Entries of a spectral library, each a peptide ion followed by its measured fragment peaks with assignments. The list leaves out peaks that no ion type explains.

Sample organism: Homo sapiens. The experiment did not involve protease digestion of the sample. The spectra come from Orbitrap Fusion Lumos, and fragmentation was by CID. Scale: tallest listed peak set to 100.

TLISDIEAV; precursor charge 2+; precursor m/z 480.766
187.144 5 a_2
189.124 13 y_2
215.139 5 b_2
300.156 7 y_3-H2O
318.166 15 y_3
328.223 7 b_3
415.254 2 b_4
431.250 7 y_4
530.283 6 b_5
633.311 9 y_6
643.367 31 b_6
728.383 4 y_7-H2O
746.393 7 y_7
772.410 36 b_7
825.438 5 b_8-H2O
843.447 100 b_8
Est. probability: 0.99

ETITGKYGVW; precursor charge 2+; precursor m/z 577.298
205.098 42 y_1
326.171 11 b_3-H2O
427.219 27 b_4-H2O
524.251 26 y_4
612.338 8 b_6-H2O
652.349 11 y_5
709.366 67 y_6
810.417 52 y_7
923.497 9 y_8
931.491 100 b_9-H2O
949.500 58 b_9
Est. probability: 0.99

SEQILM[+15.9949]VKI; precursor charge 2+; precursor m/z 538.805
217.082 17 b_2
260.197 29 y_2
345.138 17 b_3
422.254 11 y_7-NH3++
430.766 17 y_7++
458.226 43 b_4
473.257 96 b_8++
488.289 22 y_4-H2O
506.301 24 y_4
571.308 51 b_5
718.343 35 b_6
732.469 30 y_6
817.413 100 b_7
860.528 32 y_7
945.508 66 b_8
Est. probability: 0.99

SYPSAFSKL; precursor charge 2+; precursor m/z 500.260
223.107 46 a_2
251.102 22 b_2
347.228 2 y_3
348.155 1 b_3
375.212 87 y_7++
434.711 7 b_8++
618.323 5 int(PSAFSK)
653.291 4 b_6
731.409 4 y_7-H2O
740.324 1 b_7
749.418 100 y_7
868.418 13 b_8
Est. probability: 0.98